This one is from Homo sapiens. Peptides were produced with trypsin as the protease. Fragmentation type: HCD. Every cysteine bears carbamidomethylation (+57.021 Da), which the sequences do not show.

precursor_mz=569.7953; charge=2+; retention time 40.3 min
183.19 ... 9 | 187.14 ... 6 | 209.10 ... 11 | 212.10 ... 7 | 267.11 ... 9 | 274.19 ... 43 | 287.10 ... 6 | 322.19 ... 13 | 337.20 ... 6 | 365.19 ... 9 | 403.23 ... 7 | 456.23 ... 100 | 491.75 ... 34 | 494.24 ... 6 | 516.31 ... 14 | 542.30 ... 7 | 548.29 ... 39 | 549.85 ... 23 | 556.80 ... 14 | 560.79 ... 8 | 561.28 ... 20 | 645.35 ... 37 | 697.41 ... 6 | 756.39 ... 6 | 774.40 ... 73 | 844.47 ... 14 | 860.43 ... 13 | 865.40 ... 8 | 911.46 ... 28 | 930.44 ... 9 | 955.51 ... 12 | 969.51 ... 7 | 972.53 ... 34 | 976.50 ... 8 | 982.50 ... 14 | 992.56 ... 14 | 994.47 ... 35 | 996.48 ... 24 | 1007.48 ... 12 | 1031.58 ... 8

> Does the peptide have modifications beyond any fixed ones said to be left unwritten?
Yes; carbamylation on the N-terminus.

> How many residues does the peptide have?
Residues: 9.

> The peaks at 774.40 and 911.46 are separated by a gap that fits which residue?
Gap: 137.06 | Match: histidine (H) | Residue mass: 137.06

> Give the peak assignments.
internal AH	209.10
internal HE	267.11
y2	274.19
a3	337.20
b3	365.19
y3	403.23
y7(2+)	456.23
y8(2+)	491.75
b4	494.24
y4	516.31
precursor-H2O(2+)	560.79
precursor-NH3(2+)	561.28
y5	645.35
y6-H2O	756.39
y6	774.40
b7	865.40
y7	911.46
y8	982.50

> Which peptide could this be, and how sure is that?
(carb)-LAHEELEVR
Confidence in the match: near certain
Next best: none